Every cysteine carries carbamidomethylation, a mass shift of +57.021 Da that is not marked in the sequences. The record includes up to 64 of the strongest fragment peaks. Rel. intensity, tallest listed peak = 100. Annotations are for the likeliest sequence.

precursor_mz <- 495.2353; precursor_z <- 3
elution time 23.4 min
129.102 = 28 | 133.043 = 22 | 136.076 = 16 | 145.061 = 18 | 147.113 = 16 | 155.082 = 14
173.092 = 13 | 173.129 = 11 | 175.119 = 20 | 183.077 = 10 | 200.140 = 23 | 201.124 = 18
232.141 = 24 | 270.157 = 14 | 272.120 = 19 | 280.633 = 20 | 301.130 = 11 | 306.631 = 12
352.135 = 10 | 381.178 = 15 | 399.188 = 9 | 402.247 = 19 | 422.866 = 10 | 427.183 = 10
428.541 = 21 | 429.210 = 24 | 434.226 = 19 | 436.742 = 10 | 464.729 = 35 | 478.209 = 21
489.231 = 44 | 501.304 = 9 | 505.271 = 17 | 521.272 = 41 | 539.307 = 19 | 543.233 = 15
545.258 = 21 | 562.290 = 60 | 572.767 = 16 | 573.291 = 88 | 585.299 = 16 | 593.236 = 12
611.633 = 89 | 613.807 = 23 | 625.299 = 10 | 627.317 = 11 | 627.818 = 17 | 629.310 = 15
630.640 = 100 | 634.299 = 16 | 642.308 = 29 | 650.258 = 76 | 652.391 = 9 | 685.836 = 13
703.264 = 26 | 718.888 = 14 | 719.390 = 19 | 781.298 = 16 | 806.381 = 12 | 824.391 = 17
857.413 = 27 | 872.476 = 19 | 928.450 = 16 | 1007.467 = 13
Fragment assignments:
175.119 y1 +R
402.247 y3 +IN
539.307 y4 +H
270.157 y4²⁺
652.391 y5 +L
872.476 y7 +GY
436.742 y7²⁺
505.271 y8²⁺ +H
562.290 y10²⁺ +GG
642.308 y11²⁺ +C
428.541 y11³⁺
183.077 b2-H2O
173.092 a2
489.231 prec-H2O³⁺
133.043 immonium C(cam)
136.076 immonium Y
Proposed peptide: EACGGHGYLHINR
Estimated confidence: 99%
PTMs: only the fixed ones
Mass error: +3.7 ppm
Share of listed intensity explained: 23%
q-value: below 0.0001
Protein match: Peroxisomal acyl-coenzyme A oxidase 3 (Acox3, A0A9J7EZI5)
Organism: Cricetulus griseus
Measured neutral mass: 1482.684 Da
Probably co-isolated: HYQNCMGDMDGR (3+, m/z 495.19): y2 232.141, b2 301.130, y4 478.209, b4 543.233, y5 593.236, y6 650.258, b5 703.264, y7 781.298

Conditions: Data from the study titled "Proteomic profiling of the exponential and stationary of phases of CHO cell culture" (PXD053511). In terms of species, the sample is from Cricetulus griseus. Recorded for this sample: strain: CHO-K1GS (non-antibody producing); material: cell pellet; medium: CD FortiCHO with 4 mM L-glutamine; treatment: cycloheximide before harvest; dose: 100 µg/ml for 5 min; time: 96 h (exponential phase). The protease used was trypsin. Run on Orbitrap Eclipse, fragmented with HCD.